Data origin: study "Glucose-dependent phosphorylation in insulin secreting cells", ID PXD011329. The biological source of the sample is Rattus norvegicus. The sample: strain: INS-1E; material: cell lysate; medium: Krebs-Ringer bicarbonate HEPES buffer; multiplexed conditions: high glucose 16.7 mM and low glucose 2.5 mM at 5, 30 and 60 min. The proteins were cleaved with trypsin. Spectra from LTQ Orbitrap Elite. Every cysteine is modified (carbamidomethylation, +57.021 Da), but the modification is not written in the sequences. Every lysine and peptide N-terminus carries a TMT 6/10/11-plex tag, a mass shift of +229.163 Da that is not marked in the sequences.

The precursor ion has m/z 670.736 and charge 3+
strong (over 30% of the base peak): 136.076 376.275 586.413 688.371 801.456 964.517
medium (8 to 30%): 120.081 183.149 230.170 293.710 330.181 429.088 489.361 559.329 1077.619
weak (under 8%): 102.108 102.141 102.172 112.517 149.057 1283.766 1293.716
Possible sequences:
1) SLEEIYLFSLPIK (medium)
2) SLEEIYLFSLPLK (very low)
The I/L forms fit the peaks equally well.
Observed mass: 2009.186 Da
Fragment annotation under the best match:
376.275  y(1) +K
489.361  y(2) +I
586.413  y(3) +P
293.710  y(3)++
559.329  b(3) +SLE
688.371  b(4) +E
801.456  b(5) +I
964.517  b(6) +Y
120.081  immonium F
136.076  immonium Y
230.170  intact tag